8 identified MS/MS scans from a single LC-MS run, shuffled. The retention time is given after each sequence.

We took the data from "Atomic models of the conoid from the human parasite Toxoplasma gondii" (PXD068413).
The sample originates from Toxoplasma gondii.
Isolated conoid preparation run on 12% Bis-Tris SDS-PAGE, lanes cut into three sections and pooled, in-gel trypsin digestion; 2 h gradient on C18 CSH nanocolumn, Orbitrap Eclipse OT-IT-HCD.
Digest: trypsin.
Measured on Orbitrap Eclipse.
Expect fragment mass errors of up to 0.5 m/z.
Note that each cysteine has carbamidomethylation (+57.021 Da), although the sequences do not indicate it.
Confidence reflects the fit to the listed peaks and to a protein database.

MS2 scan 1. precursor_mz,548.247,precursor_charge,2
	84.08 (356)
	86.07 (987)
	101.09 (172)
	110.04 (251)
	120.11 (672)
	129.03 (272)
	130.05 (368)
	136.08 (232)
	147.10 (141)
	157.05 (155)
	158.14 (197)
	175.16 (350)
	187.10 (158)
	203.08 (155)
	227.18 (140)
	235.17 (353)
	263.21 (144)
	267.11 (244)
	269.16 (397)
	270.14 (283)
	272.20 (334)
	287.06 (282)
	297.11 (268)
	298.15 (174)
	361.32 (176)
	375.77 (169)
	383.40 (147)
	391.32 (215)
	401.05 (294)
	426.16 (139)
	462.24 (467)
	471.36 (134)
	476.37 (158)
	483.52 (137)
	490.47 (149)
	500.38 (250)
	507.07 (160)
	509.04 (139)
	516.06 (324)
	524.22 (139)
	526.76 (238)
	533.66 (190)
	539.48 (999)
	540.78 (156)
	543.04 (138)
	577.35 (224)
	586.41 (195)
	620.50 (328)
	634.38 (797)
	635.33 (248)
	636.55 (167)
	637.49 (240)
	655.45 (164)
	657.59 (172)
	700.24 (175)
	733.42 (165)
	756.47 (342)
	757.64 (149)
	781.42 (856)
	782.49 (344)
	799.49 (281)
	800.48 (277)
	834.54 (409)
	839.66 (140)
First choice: QWFGDASER
Probability correct: 99%
Other possibilities: none
Marked peaks: y1 +R (175.16) | y5 (577.35) | y6 +G (634.38) | y7 +F (781.42) | y1-NH3 (158.14) | b2-H2O (297.11) | a1 (101.09) | y3 or y7++ (391.32) | y4 or b3 (462.24) | parent-H2O++ (539.48) | immonium F (120.11) | y6 13C (635.33) | y7 13C (782.49)
Eluted at 35.1 min

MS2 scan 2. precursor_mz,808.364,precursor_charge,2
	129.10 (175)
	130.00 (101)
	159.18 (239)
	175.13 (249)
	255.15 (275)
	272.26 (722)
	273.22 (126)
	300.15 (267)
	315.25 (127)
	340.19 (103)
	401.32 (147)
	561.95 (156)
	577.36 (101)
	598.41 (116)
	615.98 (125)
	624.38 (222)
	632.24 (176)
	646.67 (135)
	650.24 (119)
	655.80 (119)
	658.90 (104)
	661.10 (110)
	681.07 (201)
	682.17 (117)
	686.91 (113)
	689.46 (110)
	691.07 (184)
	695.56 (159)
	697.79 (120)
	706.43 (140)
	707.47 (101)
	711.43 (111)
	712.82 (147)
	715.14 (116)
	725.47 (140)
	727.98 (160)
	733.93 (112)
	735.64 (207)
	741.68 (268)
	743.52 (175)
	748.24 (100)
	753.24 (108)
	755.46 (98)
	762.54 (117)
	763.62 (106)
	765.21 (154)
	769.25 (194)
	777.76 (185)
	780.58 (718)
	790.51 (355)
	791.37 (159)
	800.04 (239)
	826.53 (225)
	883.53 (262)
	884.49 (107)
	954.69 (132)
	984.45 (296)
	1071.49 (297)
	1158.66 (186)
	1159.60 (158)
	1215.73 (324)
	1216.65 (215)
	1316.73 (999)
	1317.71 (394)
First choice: WLTGSSTGSDSSTSSR
Probability correct: 99%
Other possibilities: none
Marked peaks: y1 +R (175.13) | y6 (624.38) | y8 +SD (826.53) | y9 +G (883.53) | y10 +T (984.45) | y11 +S (1071.49) | y12 +S (1158.66) | y13 +G (1215.73) | y14 +T (1316.73) | y14++ (658.90) | b2 +WL (300.15) | b3 +T (401.32) | b6 +GSS (632.24) | b8 +TG (790.51) | a2 (272.26) | b8 13C (791.37) | y9 13C (884.49) | y12 13C (1159.60) | y13 13C (1216.65) | y14 13C (1317.71)
Eluted at 24.6 min

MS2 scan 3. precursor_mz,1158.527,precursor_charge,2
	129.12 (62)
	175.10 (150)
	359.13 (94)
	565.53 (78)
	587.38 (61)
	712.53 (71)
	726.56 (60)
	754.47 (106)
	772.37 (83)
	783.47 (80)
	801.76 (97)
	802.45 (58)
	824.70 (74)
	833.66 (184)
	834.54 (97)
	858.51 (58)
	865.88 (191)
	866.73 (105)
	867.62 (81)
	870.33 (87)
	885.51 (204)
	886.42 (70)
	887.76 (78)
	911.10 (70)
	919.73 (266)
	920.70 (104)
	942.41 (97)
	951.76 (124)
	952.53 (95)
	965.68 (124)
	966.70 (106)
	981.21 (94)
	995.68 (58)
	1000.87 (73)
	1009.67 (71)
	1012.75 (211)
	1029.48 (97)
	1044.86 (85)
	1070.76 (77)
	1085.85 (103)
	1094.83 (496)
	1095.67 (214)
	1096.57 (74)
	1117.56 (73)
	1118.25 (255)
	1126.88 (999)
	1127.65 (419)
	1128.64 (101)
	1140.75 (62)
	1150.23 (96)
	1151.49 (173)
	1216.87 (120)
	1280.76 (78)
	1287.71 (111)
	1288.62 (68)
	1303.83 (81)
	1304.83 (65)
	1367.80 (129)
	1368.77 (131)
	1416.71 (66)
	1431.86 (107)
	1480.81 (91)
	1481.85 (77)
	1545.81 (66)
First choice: IDADGDGKLSEADVM(ox)AFM(ox)KDR
Probability correct: 99%
Other possibilities: none
Marked peaks: y1 +R (175.10) | y4 +M(ox)KD (565.53) | y5 +F (712.53) | y6 +A (783.47) | y8 +VM(ox) (1029.48) | y12 (1431.86) | y15++ +GKL (865.88) | y17++ +GD (951.76) | y19++ +AD (1044.86) | b6 (587.38) | b8 +GK (772.37) | b9 +L (885.51) | b13 (1287.71) | b8-H2O (754.47) | b14-H2O (1368.77) | b9 13C (886.42) | b13 13C (1288.62)
Eluted at 49.6 min

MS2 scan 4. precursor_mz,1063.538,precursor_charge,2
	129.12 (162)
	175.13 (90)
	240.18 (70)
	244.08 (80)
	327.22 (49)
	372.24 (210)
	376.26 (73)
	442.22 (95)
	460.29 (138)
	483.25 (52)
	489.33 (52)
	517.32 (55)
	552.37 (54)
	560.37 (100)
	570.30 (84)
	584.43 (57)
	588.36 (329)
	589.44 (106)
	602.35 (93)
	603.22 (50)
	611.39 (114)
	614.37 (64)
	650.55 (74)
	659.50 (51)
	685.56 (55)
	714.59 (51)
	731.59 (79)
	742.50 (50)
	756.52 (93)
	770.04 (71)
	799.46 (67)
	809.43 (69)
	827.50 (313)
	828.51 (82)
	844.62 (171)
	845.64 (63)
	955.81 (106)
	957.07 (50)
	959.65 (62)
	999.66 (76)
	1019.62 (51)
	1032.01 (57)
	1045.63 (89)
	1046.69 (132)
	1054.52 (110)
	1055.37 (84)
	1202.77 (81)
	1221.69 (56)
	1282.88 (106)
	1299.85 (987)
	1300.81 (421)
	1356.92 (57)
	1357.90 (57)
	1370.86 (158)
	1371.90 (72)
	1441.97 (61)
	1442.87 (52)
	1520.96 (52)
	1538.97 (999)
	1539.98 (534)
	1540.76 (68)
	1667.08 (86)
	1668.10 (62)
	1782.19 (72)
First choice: SEKDGAPAAPGVSDIELISNR
Probability correct: 99%
Other possibilities: none
Marked peaks: y1 +R (175.13) | y3 +SN (376.26) | y6 +ELI (731.59) | y7 +I (844.62) | y8 +D (959.65) | y9 +S (1046.69) | y11 +GV (1202.77) | y12 +P (1299.85) | y12++ (650.55) | y13 +A (1370.86) | y14 +A (1441.97) | y15 +P (1538.97) | y15++ (770.04) | y17 +GA (1667.08) | y19++ +KD (955.81) | b4 (460.29) | b5 +G (517.32) | b6 +A (588.36) | b7 +P (685.56) | b8 +A (756.52) | b9 +A (827.50) | y6-NH3 (714.59) | y15-H2O (1520.96) | b3-H2O (327.22) | b4-H2O (442.22) | b6-H2O (570.30) | b9-H2O (809.43) | a6 (560.37) | a9 (799.46) | y12-NH3 or b14 (1282.88) | parent-H2O++ (1054.52) | b6 13C (589.44) | b9 13C (828.51) | y7 13C (845.64) | y12 13C (1300.81) | y13 13C (1371.90) | y14 13C (1442.87) | y15 13C (1539.98) | y17 13C (1668.10)
Eluted at 63.1 min

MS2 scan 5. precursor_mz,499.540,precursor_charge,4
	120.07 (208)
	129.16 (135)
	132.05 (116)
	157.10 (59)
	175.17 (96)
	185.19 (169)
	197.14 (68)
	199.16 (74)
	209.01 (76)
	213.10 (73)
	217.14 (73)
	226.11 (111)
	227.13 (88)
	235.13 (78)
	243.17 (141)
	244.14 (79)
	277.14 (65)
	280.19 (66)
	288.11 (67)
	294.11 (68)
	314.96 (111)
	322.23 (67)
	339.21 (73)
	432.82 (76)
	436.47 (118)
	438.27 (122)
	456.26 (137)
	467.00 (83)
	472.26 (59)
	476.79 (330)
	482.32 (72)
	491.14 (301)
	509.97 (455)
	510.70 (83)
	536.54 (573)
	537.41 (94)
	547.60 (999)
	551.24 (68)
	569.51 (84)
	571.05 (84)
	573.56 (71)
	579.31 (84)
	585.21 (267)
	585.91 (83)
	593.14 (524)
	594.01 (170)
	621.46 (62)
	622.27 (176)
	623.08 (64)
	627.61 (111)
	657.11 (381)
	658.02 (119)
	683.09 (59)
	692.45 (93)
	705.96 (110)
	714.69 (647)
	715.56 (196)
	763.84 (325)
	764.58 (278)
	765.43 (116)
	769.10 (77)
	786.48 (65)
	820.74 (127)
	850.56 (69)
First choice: NQILVDKLAEQDRLLAR
Probability correct: 99%
Other possibilities: none
Marked peaks: y1 +R (175.17) | y4 +LLA (472.26) | y5++ +R (314.96) | y7++ +QD (436.47) | y9++ +AE (536.54) | y10++ +L (593.14) | y11++ +K (657.11) | y12++ +D (714.69) | y12+++ (476.79) | y13++ +V (763.84) | y13+++ (509.97) | y14++ +L (820.74) | y14+++ (547.60) | y15+++ +I (585.21) | b2 +NQ (243.17) | y1-H2O (157.10) | b2-NH3 (226.11) | b3-NH3 (339.21) | b5-NH3 (551.24)
Eluted at 63.2 min

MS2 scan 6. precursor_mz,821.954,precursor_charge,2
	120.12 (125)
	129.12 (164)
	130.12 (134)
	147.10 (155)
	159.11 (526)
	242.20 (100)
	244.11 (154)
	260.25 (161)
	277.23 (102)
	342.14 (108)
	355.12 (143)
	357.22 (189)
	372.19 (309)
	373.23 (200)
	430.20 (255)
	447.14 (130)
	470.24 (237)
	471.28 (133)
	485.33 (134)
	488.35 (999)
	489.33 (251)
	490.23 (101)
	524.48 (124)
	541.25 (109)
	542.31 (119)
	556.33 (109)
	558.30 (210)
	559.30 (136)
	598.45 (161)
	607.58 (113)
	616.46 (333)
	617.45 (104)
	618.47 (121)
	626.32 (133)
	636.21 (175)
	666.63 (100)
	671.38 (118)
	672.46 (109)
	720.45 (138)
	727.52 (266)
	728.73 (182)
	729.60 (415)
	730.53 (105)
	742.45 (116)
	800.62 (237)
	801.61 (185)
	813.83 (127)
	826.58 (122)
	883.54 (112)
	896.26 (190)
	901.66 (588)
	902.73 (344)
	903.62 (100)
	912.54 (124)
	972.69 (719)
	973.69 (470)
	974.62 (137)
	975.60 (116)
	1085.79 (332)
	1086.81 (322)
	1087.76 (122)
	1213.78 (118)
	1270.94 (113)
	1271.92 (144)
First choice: ADWGQLATAIKPMLK
Probability correct: 99%
Other possibilities: none
Marked peaks: y1 +K (147.10) | y2 +L (260.25) | y4 +PM (488.35) | y5 +K (616.46) | y6 +I (729.60) | y7 +A (800.62) | y8 +T (901.66) | y9 +A (972.69) | y10 +L (1085.79) | y11 +Q (1213.78) | y11++ (607.58) | y12 +G (1270.94) | y12++ (636.21) | b3 +ADW (373.23) | b4 +G (430.20) | b5 +Q (558.30) | b6 +L (671.38) | b7 +A (742.45) | y1-H2O (129.12) | y2-H2O (242.20) | y5-H2O (598.45) | b3-H2O (355.12) | b5-NH3 (541.25) | y4 13C (489.33) | y5 13C (617.45) | y6 13C (730.53) | y8 13C (902.73) | y9 13C (973.69)
Eluted at 80.5 min

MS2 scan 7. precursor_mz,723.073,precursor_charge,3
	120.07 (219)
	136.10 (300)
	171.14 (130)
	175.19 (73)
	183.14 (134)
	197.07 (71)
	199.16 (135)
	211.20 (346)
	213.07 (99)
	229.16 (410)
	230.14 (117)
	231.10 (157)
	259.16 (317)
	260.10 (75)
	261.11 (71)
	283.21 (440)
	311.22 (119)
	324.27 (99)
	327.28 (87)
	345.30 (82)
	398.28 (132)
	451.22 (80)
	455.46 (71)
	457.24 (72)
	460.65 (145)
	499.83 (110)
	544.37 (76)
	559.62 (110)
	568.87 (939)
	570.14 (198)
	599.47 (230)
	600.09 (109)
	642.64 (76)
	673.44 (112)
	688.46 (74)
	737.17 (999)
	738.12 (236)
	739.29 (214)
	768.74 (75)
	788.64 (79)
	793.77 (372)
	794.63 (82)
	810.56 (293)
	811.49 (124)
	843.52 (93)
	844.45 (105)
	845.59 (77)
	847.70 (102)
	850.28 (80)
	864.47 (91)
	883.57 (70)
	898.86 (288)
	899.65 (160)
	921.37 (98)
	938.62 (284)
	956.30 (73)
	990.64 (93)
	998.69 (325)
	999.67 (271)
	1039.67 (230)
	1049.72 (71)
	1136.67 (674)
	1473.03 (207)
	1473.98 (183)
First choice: EEIPLLPYTLPLDKAEVAR
Probability correct: 99%
Other possibilities: none
Marked peaks: y1 +R (175.19) | y3 +VA (345.30) | y6 +KAE (673.44) | y7 +D (788.64) | y9 +PL (998.69) | y9++ (499.83) | y12++ +YTL (688.46) | y13 +P (1473.03) | y13++ (737.17) | y14++ +L (793.77) | y15++ +L (850.28) | y16++ +P (898.86) | y16+++ (599.47) | b2 +EE (259.16) | b15++ (847.70) | y2-NH3 (229.16) | y3-H2O (327.28) | y4-NH3 (457.24) | y8-H2O (883.57) | a2 (231.10) | immonium Y (136.10) | y13 13C (1473.98)
Eluted at 89.2 min

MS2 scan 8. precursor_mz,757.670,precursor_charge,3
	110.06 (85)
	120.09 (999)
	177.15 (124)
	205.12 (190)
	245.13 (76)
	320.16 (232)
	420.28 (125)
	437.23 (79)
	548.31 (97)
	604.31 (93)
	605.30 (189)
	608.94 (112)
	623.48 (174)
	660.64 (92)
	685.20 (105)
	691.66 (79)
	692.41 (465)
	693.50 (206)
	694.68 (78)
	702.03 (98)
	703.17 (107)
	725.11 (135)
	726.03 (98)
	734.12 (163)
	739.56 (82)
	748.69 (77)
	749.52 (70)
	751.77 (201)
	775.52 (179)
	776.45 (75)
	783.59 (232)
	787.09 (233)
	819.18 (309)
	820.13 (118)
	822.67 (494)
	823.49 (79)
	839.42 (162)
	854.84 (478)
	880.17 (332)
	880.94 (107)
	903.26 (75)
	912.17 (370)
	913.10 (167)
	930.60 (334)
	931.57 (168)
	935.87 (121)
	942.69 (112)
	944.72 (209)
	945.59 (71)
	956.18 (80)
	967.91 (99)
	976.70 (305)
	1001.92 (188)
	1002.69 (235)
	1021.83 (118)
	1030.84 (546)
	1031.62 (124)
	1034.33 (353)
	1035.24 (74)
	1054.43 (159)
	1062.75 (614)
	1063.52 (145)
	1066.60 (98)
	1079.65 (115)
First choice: FGDEDAAVREDNLM(ox)SGQTSGR
Probability correct: 99%
Other possibilities: none
Marked peaks: y4 (420.28) | y5 +Q (548.31) | y6 +G (605.30) | y7 +S (692.41) | y8 +M(ox) (839.42) | y10 +NL (1066.60) | y13++ +RED (734.12) | y14++ +V (783.59) | y15++ +A (819.18) | y16++ +A (854.84) | y17++ +D (912.17) | y18++ +E (976.70) | y19++ +D (1034.33) | y20++ +G (1062.75) | b2 +FG (205.12) | b3 +D (320.16) | b12++ (660.64) | a2 (177.15) | parent-H2O+++ (751.77) | immonium F (120.09) | y7 13C (693.50)
Eluted at 36.3 min